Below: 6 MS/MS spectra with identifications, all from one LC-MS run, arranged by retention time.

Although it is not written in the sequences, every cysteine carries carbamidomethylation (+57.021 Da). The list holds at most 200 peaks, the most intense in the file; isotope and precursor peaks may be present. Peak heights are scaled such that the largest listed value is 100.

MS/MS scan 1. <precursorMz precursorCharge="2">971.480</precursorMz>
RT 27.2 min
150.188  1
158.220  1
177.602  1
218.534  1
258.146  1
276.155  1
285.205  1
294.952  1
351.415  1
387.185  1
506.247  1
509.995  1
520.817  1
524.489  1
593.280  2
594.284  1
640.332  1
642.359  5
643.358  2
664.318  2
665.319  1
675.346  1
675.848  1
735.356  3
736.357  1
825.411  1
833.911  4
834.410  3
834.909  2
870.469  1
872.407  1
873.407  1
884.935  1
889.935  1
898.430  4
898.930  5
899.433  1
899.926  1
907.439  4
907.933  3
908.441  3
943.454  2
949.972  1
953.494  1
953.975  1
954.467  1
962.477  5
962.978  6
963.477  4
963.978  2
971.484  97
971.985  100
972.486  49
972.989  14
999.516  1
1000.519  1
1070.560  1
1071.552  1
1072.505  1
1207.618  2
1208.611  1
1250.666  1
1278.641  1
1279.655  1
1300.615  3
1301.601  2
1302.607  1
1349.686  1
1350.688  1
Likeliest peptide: KRELDVEEAHAASTEEK (confident, 99%)
PTMs: none | Formula: C80H132N24O32 | Source protein: m7GpppX diphosphatase (DCPS, Q96C86) | Protein positions: 12-28 | Observed mass: 1940.945 Da
Labelled peaks: y2-H2O (258.146), y2 (276.155), b2 (285.205), y3-H2O (387.185), y4 (506.247), y5 (593.280), y5 13C (594.284), b5 (642.359), b5 13C (643.358), y6 (664.318), y6 13C (665.319), b12^2+ (675.346), b12^2+ 13C (675.848), y7 (735.356), y7 13C (736.357), b15^2+ (833.911), b15^2+ 13C (834.410), b15^2+ 13C2 (834.909), b7 (870.469), y8 (872.407), y8 13C (873.407), b16^2+ (898.430), b16^2+ 13C (898.930), b16^2+ 13C2 (899.433), y16^2+ (907.439), y9 (943.454), parent-H2O^2+ (962.477), parent-H2O^2+ 13C (962.978), parent-H2O^2+ 13C2 (963.477), parent-H2O^2+ 13C3 (963.978), parent^2+ (971.484), parent^2+ 13C (971.985), parent^2+ 13C2 (972.486), parent^2+ 13C3 (972.989), b8 (999.516), b8 13C (1000.519), b9 (1070.560), y10 (1072.505), b10 (1207.618), b10 13C (1208.611), b11 (1278.641), b11 13C (1279.655), y12 (1300.615), b12 (1349.686), b12 13C (1350.688)

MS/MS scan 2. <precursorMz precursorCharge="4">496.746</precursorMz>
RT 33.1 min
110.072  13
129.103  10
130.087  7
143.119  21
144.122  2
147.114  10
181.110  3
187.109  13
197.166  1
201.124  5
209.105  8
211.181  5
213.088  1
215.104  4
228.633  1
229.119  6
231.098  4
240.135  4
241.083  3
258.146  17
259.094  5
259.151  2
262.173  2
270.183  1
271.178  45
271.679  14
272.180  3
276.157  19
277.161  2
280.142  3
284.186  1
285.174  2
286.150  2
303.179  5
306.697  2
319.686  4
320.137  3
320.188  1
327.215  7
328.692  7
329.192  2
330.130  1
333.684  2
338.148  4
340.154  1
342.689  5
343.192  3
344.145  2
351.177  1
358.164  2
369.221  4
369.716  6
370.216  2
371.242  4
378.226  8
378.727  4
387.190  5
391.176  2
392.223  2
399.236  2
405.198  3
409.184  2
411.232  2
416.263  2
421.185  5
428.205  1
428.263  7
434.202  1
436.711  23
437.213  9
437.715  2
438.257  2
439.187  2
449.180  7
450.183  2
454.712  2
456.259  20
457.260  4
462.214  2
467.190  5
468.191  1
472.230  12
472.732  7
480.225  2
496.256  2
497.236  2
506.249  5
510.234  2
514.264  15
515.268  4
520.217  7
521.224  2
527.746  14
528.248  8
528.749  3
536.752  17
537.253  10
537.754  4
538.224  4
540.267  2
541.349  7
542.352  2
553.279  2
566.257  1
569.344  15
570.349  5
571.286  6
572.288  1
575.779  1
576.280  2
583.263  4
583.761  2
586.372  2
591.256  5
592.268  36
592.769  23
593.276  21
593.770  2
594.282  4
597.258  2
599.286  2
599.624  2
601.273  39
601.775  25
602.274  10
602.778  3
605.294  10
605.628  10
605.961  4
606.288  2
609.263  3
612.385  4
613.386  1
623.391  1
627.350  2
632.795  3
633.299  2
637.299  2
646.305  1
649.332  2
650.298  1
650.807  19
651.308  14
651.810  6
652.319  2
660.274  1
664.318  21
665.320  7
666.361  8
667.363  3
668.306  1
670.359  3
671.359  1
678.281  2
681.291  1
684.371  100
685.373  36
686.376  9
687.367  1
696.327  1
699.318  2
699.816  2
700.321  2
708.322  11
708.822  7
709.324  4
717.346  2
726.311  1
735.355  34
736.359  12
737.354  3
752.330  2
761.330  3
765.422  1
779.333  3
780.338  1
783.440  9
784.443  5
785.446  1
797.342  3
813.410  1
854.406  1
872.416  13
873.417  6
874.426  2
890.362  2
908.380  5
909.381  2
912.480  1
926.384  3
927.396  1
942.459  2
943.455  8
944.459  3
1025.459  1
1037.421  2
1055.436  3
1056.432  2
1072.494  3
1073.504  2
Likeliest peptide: [Acetyl]-KRELDVEEAHAASTEEK (confident, 99%)
PTMs: acetylation on the N-terminus | Formula: C82H134N24O33 | Source protein: m7GpppX diphosphatase (DCPS, Q96C86) | Protein positions: 12-28 | Observed mass: 1982.955 Da
Labelled peaks: imm. H (110.072), y1-H2O (129.103), y1-NH3 (130.087), a1 (143.119), a1 13C (144.122), y1 (147.114), int(AH-CO) (181.110), int(DV-CO) (187.109), int(LD-CO) (201.124), int(AH) (209.105), int(TE-H2O) (213.088), int(DV) (215.104), b3^2+ (228.633), int(LD) (229.119), int(TE) (231.098), int(EE-H2O) (241.083), y2-H2O (258.146), int(EE) (259.094), y2-H2O 13C (259.151), y2 (276.157), y2 13C (277.161), int(AHA) (280.142), b4^2+ (285.174), int(RE) (286.150), int(EAH-H2O) (320.137), b2 (327.215), int(EEA) (330.130), b5-H2O^2+ (333.684), int(EAH) (338.148), int(ELD-H2O) (340.154), b5^2+ (342.689), b5^2+ 13C (343.192), int(DVE) (344.145), int(AHAA) (351.177), int(ELD) (358.164), y3-H2O (387.190), b6^2+ (392.223), int(REL) (399.236), y3 (405.198), int(EAHA) (409.184), a3 (428.263), y12^3+ (434.202), y8^2+ (436.711), y8^2+ 13C (437.213), y8^2+ 13C2 (437.715), b3 (456.259), b3 13C (457.260), int(EEAH) (467.190), int(EEAH) 13C (468.191), y9^2+ (472.230), y9^2+ 13C (472.732), y4 (506.249), int(RELD) (514.264), int(RELD) 13C (515.268), y10-H2O^2+ (527.746), y10-H2O^2+ 13C (528.248), y10-H2O^2+ 13C2 (528.749), y10^2+ (536.752), y10^2+ 13C (537.253), y10^2+ 13C2 (537.754), a4 (541.349), a4 13C (542.352), b4 (569.344), b4 13C (570.349), y11-H2O^2+ (592.268), y11-H2O^2+ 13C (592.769), y11-H2O^2+ 13C2 (593.276), y11^2+ (601.273), y11^2+ 13C (601.775), y11^2+ 13C2 (602.274), y11^2+ 13C3 (602.778), y16^3+ (605.294), y16^3+ 13C (605.628), y16^3+ 13C2 (605.961), y6-H2O (646.305), y12^2+ (650.807), y12^2+ 13C (651.308), y12^2+ 13C2 (651.810), y6 (664.318), y6 13C (665.320), b5-H2O (666.361), b5-H2O 13C (667.363), b5 (684.371), b5 13C (685.373), b5 13C2 (686.376), y13-H2O^2+ (699.318), y13-H2O^2+ 13C (699.816), y13-H2O^2+ 13C2 (700.321), y13^2+ (708.322), y13^2+ 13C (708.822), y13^2+ 13C2 (709.324), y7-H2O (717.346), y7 (735.355), y7 13C (736.359), b6-H2O (765.422), b6 (783.440), b6 13C (784.443), b6 13C2 (785.446), y8-H2O (854.406), y8 (872.416), y8 13C (873.417), y8 13C2 (874.426), b7 (912.480), y9 (943.455), y9 13C (944.459), y10 (1072.494), y10 13C (1073.504)

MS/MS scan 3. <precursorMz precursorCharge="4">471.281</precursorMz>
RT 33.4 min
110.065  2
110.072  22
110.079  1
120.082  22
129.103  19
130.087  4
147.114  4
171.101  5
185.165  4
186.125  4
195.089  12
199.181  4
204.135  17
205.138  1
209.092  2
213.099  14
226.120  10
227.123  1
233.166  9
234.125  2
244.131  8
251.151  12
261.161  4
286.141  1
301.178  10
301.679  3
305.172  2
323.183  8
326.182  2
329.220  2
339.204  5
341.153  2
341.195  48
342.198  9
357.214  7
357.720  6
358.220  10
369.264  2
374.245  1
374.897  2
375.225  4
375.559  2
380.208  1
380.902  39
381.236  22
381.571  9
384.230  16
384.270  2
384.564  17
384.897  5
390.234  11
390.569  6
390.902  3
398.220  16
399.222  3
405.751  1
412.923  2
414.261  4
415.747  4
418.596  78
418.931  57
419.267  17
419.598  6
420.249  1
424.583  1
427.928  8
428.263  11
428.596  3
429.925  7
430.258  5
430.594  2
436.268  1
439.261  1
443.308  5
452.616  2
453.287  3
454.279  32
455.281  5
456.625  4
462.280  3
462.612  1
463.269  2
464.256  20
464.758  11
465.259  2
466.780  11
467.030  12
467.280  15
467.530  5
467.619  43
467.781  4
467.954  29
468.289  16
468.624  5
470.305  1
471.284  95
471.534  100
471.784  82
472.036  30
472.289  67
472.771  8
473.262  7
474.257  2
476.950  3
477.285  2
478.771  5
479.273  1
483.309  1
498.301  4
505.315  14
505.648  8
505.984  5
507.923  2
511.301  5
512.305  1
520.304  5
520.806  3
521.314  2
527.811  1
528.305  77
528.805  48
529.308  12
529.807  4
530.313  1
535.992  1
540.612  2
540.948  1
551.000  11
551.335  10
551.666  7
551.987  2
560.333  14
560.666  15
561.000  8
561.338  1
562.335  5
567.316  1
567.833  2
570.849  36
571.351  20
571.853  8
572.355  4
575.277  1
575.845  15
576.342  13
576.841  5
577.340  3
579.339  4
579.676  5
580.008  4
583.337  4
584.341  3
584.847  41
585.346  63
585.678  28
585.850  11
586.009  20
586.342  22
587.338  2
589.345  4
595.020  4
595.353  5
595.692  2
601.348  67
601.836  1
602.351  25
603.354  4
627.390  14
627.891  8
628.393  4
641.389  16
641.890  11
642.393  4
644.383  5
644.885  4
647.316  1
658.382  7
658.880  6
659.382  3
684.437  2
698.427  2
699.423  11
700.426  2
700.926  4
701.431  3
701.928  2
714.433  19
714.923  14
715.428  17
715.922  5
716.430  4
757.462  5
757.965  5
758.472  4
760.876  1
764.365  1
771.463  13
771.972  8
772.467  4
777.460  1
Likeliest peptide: VLRESARDKIIFLHGK (confident, 99%)
PTMs: none | Formula: C85H144N26O22 | Source protein: m7GpppX diphosphatase (DCPS, Q96C86) | Protein positions: 52-67 | Observed mass: 1881.095 Da
Labelled peaks: imm. H (110.072), imm. F (120.082), y1-H2O (129.103), y1-NH3 (130.087), y1 (147.114), y3^2+ (171.101), a2 (185.165), y2-H2O (186.125), int(HG) (195.089), y2 (204.135), y2 13C (205.138), int(IF-CO) (233.166), int(DK) (244.131), int(LH) (251.151), int(IF) (261.161), y5^2+ (301.178), y5^2+ 13C (301.679), y3-H2O (323.183), y3 (341.195), y3 13C (342.198), int(DKI) (357.214), b3 (369.264), int(IIF) (374.245), b10^3+ (390.234), b10^3+ 13C (390.569), b10^3+ 13C2 (390.902), int(FLH) (398.220), int(FLH) 13C (399.222), y7-NH3^2+ (405.751), y7^2+ (414.261), b11^3+ (427.928), b11^3+ 13C (428.263), b11^3+ 13C2 (428.596), y4-H2O (436.268), y4 (454.279), y4 13C (455.281), y12^3+ (462.280), y12^3+ 13C (462.612), b8^2+ (464.256), b8^2+ 13C (464.758), b8^2+ 13C2 (465.259), parent-H2O^4+ (466.780), parent-NH3^4+ (467.030), parent-NH3^4+ 13C (467.280), parent-NH3^4+ 13C2 (467.530), parent-NH3^4+ 13C3 (467.781), parent^4+ (471.284), parent^4+ 13C (471.534), parent^4+ 13C2 (471.784), parent^4+ 13C3 (472.036), b12^3+ (476.950), b12^3+ 13C (477.285), b4 (498.301), int(IFLH) (511.301), int(IFLH) 13C (512.305), b9^2+ (528.305), b9^2+ 13C (528.805), b9^2+ 13C2 (529.308), b9^2+ 13C3 (529.807), b14^3+ (560.333), b14^3+ 13C (560.666), b14^3+ 13C2 (561.000), b14^3+ 13C3 (561.338), b10-H2O^2+ (575.845), b10-H2O^2+ 13C (576.342), b10-H2O^2+ 13C2 (576.841), b10-H2O^2+ 13C3 (577.340), b15^3+ (579.339), b15^3+ 13C (579.676), b15^3+ 13C2 (580.008), b10^2+ (584.847), y15^3+ (595.020), y15^3+ 13C (595.353), y15^3+ 13C2 (595.692), y5 (601.348), y5 13C (602.351), y5 13C2 (603.354), b11^2+ (641.389), b11^2+ 13C (641.890), b11^2+ 13C2 (642.393), y6 (714.433), b12^2+ (714.923), b12^2+ 13C (715.428), b13^2+ (771.463)

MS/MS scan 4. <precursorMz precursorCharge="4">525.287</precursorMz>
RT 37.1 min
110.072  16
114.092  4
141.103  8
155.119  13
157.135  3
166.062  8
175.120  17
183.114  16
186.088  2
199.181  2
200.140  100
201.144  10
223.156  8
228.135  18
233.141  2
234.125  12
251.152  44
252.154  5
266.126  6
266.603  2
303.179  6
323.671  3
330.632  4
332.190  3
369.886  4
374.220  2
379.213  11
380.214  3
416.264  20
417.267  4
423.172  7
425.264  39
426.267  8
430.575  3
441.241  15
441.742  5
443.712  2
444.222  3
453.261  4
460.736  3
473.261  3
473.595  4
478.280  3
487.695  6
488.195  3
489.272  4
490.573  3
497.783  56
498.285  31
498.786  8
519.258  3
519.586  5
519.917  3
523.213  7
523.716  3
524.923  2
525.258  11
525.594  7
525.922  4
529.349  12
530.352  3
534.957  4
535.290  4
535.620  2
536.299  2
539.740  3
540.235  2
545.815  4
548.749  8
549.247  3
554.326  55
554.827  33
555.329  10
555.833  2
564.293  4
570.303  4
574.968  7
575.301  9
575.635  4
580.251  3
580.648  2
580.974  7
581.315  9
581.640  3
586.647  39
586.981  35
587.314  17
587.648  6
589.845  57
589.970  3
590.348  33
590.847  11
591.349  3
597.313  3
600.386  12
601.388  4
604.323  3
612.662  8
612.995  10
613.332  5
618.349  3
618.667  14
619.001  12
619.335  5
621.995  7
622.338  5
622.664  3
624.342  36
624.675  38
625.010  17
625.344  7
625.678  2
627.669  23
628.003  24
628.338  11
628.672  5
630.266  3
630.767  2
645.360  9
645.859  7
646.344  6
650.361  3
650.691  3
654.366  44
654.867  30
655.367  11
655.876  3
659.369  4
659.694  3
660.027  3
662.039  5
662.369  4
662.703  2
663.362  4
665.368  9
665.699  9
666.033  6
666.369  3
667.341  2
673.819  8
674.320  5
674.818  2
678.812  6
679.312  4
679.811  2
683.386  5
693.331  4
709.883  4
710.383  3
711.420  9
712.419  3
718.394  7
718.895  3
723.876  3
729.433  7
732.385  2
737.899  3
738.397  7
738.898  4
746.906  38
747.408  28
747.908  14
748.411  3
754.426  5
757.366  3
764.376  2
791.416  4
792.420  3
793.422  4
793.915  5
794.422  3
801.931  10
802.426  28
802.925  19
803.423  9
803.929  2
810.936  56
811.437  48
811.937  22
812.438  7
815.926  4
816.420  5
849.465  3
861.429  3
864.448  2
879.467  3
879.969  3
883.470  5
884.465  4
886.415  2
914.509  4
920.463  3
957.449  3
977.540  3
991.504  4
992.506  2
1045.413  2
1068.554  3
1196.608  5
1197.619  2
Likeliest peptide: NILHQGQEAILQRYRMK (confident, 99%)
PTMs: none | Formula: C91H152N30O25S | Source protein: m7GpppX diphosphatase (DCPS, Q96C86) | Protein positions: 243-259 | Observed mass: 2097.119 Da
Labelled peaks: imm. H (110.072), int(QG) (186.088), a2 (200.140), a2 13C (201.144), int(LH-CO) (223.156), b2 (228.135), int(LH) (251.152), int(LH) 13C (252.154), int(HQ) (266.126), b6-NH3^2+ (323.671), y7^3+ (332.190), y8^3+ (369.886), y6^2+ (441.241), y6^2+ 13C (441.742), b8^2+ (460.736), b4 (478.280), y7-NH3^2+ (489.272), y7^2+ (497.783), y7^2+ 13C (498.285), y7^2+ 13C2 (498.786), y8-NH3^2+ (545.815), y8^2+ (554.326), y8^2+ 13C (554.827), y8^2+ 13C2 (555.329), y8^2+ 13C3 (555.833), y14^3+ (586.647), y14^3+ 13C (586.981), y14^3+ 13C2 (587.314), y14^3+ 13C3 (587.648), y9^2+ (589.845), y9^2+ 13C (590.348), y9^2+ 13C2 (590.847), y9^2+ 13C3 (591.349), y4 (597.313), y15^3+ (624.342), y15^3+ 13C (624.675), y15^3+ 13C2 (625.010), y15^3+ 13C3 (625.344), y10-H2O^2+ (645.360), y10-H2O^2+ 13C (645.859), y10^2+ (654.366), y10^2+ 13C (654.867), y10^2+ 13C2 (655.367), y16^3+ (662.039), y16^3+ 13C (662.369), y16^3+ 13C2 (662.703), b6 (663.362), y11-NH3^2+ (709.883), y11-NH3^2+ 13C (710.383), y11^2+ (718.394), y11^2+ 13C (718.895), y12-H2O^2+ (737.899), y12-NH3^2+ (738.397), y12-NH3^2+ 13C (738.898), y12^2+ (746.906), y12^2+ 13C (747.408), y12^2+ 13C2 (747.908), y12^2+ 13C3 (748.411), b7 (791.416), b7 13C (792.420), y13-H2O^2+ (801.931), y13-NH3^2+ (802.426), y13-NH3^2+ 13C (802.925), y13-NH3^2+ 13C2 (803.423), y13-NH3^2+ 13C3 (803.929), y13^2+ (810.936), y13^2+ 13C (811.437), y13^2+ 13C2 (811.937), y13^2+ 13C3 (812.438), y6-NH3 (864.448), y14^2+ (879.467), y14^2+ 13C (879.969), b8 (920.463), y7-NH3 (977.540), b9 (991.504), b9 13C (992.506)

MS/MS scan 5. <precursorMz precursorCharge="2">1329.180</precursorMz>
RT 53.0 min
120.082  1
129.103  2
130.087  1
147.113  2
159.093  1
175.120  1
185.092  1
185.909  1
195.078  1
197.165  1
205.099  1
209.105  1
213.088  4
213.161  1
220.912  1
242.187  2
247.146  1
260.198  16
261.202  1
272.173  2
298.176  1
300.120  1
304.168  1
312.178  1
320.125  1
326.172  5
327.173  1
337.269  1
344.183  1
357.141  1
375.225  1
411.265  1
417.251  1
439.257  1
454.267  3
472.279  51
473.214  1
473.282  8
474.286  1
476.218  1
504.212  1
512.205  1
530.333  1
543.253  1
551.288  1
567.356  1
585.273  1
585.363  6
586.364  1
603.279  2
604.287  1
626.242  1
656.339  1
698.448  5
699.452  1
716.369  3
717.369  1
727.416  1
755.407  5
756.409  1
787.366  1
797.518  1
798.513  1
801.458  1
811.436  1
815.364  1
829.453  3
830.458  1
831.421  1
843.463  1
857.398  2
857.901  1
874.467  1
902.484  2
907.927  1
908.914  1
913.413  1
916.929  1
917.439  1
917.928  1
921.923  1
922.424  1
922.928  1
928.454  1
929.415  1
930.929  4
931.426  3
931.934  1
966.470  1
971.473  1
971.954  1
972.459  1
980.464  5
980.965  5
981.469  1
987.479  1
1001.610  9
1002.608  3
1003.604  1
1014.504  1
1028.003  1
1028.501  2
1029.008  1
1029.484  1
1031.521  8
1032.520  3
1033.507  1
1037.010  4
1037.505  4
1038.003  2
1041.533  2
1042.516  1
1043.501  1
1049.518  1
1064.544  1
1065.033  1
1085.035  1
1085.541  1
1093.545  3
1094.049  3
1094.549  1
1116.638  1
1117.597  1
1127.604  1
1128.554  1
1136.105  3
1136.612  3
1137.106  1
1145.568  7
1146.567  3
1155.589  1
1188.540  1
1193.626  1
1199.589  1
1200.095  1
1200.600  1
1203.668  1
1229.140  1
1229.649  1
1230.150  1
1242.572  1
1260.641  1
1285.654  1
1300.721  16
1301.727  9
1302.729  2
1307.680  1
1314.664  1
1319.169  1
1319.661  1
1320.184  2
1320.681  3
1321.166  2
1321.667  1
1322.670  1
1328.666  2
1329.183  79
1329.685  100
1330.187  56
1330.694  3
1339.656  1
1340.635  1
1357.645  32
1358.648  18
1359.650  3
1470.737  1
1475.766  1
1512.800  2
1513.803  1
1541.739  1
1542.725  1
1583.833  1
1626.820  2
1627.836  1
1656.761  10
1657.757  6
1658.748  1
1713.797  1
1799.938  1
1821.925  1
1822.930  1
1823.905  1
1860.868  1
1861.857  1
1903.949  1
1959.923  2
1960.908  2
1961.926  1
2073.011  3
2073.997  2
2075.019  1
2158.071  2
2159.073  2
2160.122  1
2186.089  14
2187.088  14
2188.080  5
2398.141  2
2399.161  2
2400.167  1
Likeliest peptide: AEADRIVFENPDPSDGFVLIPDLK (confident, 99%)
PTMs: none | Formula: C120H185N29O39 | Source protein: m7GpppX diphosphatase (DCPS, Q96C86) | Protein positions: 184-207 | Observed mass: 2656.345 Da
Labelled peaks: imm. F (120.082), y1-H2O (129.103), y1-NH3 (130.087), y1 (147.113), int(PS) (185.092), int(GF) (205.099), int(PD) (213.088), int(IV) (213.161), y2-H2O (242.187), int(VF) (247.146), y2 (260.198), y2 13C (261.202), int(DPS) (300.120), int(GFV) (304.168), int(DGF) (320.125), int(IPD) (326.172), int(IPD) 13C (327.173), int(PSDG) (357.141), y3 (375.225), int(GFVL) (417.251), int(LIPD) (439.257), y4-H2O (454.267), y4 (472.279), y4 13C (473.282), y4 13C2 (474.286), int(PSDGF) (504.212), int(PDPSD) (512.205), b5 (543.253), y5-H2O (567.356), y5 (585.363), y5 13C (586.364), int(PSDGFV) (603.279), int(PSDGFV) 13C (604.287), b6 (656.339), y6 (698.448), y6 13C (699.452), a7 (727.416), b7 (755.407), b7 13C (756.409), y7 (797.518), b16^2+ (857.398), b16^2+ 13C (857.901), b8 (902.484), b17-H2O^2+ (921.923), b17-NH3^2+ (922.424), b17-NH3^2+ 13C (922.928), b17^2+ (930.929), b17^2+ 13C (931.426), b17^2+ 13C2 (931.934), b18-NH3^2+ (971.954), b18-NH3^2+ 13C (972.459), b18^2+ (980.464), b18^2+ 13C (980.965), b18^2+ 13C2 (981.469), y9 (1001.610), y9 13C (1002.608), y9 13C2 (1003.604), b9-NH3 (1014.504), b19-H2O^2+ (1028.003), b19-NH3^2+ (1028.501), b19-NH3^2+ 13C (1029.008), b9 (1031.521), b9 13C (1032.520), b19^2+ (1037.010), b19^2+ 13C (1037.505), b19^2+ 13C2 (1038.003), b20-NH3^2+ (1085.035), b20-NH3^2+ 13C (1085.541), b20^2+ (1093.545), b20^2+ 13C (1094.049), b20^2+ 13C2 (1094.549), y10 (1116.638), y20-NH3^2+ (1127.604), y20^2+ (1136.105), y20^2+ 13C (1136.612), y20^2+ 13C2 (1137.106), b10 (1145.568), b10 13C (1146.567), y21^2+ (1193.626), b22^2+ (1199.589), y11 (1203.668), y22^2+ (1229.140), y22^2+ 13C (1229.649), y22^2+ 13C2 (1230.150), y12 (1300.721), y12 13C (1301.727), y12 13C2 (1302.729), parent-H2O^2+ (1320.184), parent-H2O^2+ 13C (1320.681), parent^2+ (1329.183), parent^2+ 13C (1329.685), parent^2+ 13C2 (1330.187), parent^2+ 13C3 (1330.694), b12-NH3 (1340.635), b12 (1357.645), b12 13C (1358.648), b12 13C2 (1359.650), y14 (1512.800), y14 13C (1513.803), b14 (1541.739), b15 (1656.761), b15 13C (1657.757), b15 13C2 (1658.748), b16 (1713.797), b17 (1860.868), b17 13C (1861.857), b18 (1959.923), b19 (2073.011), b20 (2186.089), b20 13C (2187.088), b20 13C2 (2188.080), b22 (2398.141), b22 13C (2399.161), b22 13C2 (2400.167)

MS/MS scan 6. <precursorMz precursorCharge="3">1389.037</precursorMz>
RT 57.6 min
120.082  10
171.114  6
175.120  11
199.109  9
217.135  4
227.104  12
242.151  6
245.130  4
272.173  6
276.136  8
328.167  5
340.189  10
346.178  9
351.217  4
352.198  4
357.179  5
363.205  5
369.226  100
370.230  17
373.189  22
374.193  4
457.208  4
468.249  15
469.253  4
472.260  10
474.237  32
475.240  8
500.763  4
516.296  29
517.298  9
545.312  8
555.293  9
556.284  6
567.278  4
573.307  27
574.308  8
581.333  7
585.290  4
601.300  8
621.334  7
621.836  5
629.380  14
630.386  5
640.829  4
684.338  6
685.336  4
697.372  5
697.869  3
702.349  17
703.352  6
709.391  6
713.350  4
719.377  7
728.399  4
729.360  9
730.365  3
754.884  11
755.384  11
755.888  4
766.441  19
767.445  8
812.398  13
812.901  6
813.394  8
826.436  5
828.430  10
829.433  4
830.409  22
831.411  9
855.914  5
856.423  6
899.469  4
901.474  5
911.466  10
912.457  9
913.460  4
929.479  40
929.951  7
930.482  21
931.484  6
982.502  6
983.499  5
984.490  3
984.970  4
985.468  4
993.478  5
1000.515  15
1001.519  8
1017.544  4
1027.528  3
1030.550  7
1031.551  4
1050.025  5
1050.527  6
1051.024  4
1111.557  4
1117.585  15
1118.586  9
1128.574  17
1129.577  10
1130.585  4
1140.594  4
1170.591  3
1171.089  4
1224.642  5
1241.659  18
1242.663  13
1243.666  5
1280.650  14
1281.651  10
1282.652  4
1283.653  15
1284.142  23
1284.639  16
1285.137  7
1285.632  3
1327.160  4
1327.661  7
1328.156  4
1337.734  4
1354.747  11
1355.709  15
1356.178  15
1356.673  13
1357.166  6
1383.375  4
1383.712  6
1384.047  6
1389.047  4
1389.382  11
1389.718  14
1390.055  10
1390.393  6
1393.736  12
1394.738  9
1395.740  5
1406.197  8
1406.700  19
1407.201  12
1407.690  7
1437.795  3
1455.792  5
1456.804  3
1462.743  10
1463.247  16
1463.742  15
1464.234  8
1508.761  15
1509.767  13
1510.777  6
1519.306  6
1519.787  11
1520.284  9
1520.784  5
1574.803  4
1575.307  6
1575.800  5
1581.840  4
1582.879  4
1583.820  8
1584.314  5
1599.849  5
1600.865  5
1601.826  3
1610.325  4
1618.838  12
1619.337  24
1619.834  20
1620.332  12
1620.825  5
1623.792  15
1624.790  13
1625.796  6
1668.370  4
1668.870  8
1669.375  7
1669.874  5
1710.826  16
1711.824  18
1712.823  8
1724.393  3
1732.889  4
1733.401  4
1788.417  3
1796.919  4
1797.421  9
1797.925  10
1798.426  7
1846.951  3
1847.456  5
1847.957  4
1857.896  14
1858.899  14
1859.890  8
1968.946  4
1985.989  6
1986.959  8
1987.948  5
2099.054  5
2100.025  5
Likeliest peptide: TPFQVEQVAQLLTGSPELQLQFSN[Deamidated]DIYSTYHLFPPR (confident, 98%)
PTMs: deamidation on N24 | Formula: C192H286N46O58 | Source protein: m7GpppX diphosphatase (DCPS, Q96C86) | Protein positions: 87-122 | Observed mass: 4164.089 Da
Labelled peaks: imm. F (120.082), a2 (171.114), y1 (175.120), b2 (199.109), int(PF-CO) (217.135), int(PE) (227.104), int(QL) (242.151), int(PF) (245.130), y2 (272.173), int(FQ) (276.136), b3-H2O (328.167), int(PEL) (340.189), b3 (346.178), y3-H2O (351.217), y3-NH3 (352.198), int(QVE) (357.179), y3 (369.226), y3 13C (370.230), int(PFQ) (373.189), int(PFQ) 13C (374.193), b4-NH3 (457.208), int(PELQ) (468.249), int(PELQ) 13C (469.253), int(PFQV) (472.260), b4 (474.237), b4 13C (475.240), y4 (516.296), y4 13C (517.298), a5 (545.312), b5-H2O (555.293), b5-NH3 (556.284), b5 (573.307), b5 13C (574.308), int(PELQL) (581.333), int(PFQVE) (601.300), y5 (629.380), y5 13C (630.386), y10^2+ (640.829), b6-H2O (684.338), b6-H2O 13C (685.336), y11^2+ (697.372), y11^2+ 13C (697.869), b6 (702.349), b6 13C (703.352), int(PELQLQ) (709.391), int(PFQVEQ) (729.360), int(PFQVEQ) 13C (730.365), y12^2+ (754.884), y12^2+ 13C (755.384), y12^2+ 13C2 (755.888), y6 (766.441), y6 13C (767.445), y13^2+ (812.398), y13^2+ 13C (812.901), b7 (830.409), b7 13C (831.411), y14^2+ (855.914), y14^2+ 13C (856.423), b8-H2O (911.466), b8-NH3 (912.457), b8-NH3 13C (913.460), b8 (929.479), b8 13C (930.482), b8 13C2 (931.484), b9-H2O (982.502), b9-H2O 13C (983.499), y16-NH3^2+ (984.970), y16-NH3^2+ 13C (985.468), y16^2+ (993.478), b9 (1000.515), b9 13C (1001.519), y8 (1030.550), y8 13C (1031.551), y17^2+ (1050.025), y17^2+ 13C (1050.527), y17^2+ 13C2 (1051.024), b10-NH3 (1111.557), y9 (1117.585), y9 13C (1118.586), b10 (1128.574), b10 13C (1129.577), b10 13C2 (1130.585), y19^2+ (1170.591), y19^2+ 13C (1171.089), b11-NH3 (1224.642), b11 (1241.659), b11 13C (1242.663), b11 13C2 (1243.666), y10 (1280.650), y10 13C (1281.651), y10 13C2 (1282.652), y21^2+ (1283.653), y22^2+ (1327.160), y22^2+ 13C (1327.661), y22^2+ 13C2 (1328.156), b12 (1354.747), parent-NH3^3+ (1383.375), parent-NH3^3+ 13C (1383.712), parent-NH3^3+ 13C2 (1384.047), parent^3+ (1389.047), parent^3+ 13C (1389.382), parent^3+ 13C2 (1389.718), parent^3+ 13C3 (1390.055), y11 (1393.736), y11 13C (1394.738), y11 13C2 (1395.740), y24^2+ (1406.197), y24^2+ 13C (1406.700), y24^2+ 13C2 (1407.201), b13-H2O (1437.795), b13 (1455.792), b13 13C (1456.804), y25^2+ (1462.743), y25^2+ 13C (1463.247), y25^2+ 13C2 (1463.742), y25^2+ 13C3 (1464.234), y12 (1508.761), y12 13C (1509.767), y12 13C2 (1510.777), y27-NH3^2+ (1574.803), y27-NH3^2+ 13C (1575.307), y27-NH3^2+ 13C2 (1575.800), b15-H2O (1581.840), b15 (1599.849), b15 13C (1600.865), y28-NH3^2+ (1610.325), y28^2+ (1618.838), y28^2+ 13C (1619.337), y28^2+ 13C2 (1619.834), y28^2+ 13C3 (1620.332), y13 (1623.792), y13 13C (1624.790), y13 13C2 (1625.796), y29^2+ (1668.370), y29^2+ 13C (1668.870), y29^2+ 13C2 (1669.375), y29^2+ 13C3 (1669.874), y14 (1710.826), y14 13C (1711.824), y14 13C2 (1712.823), y31^2+ (1796.919), y31^2+ 13C (1797.421), y31^2+ 13C2 (1797.925), y31^2+ 13C3 (1798.426), y15 (1857.896), y15 13C (1858.899), y15 13C2 (1859.890), y17 (2099.054)

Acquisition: The origin of the sample is Homo sapiens. Peptides were produced with trypsin as the protease. These are HCD spectra.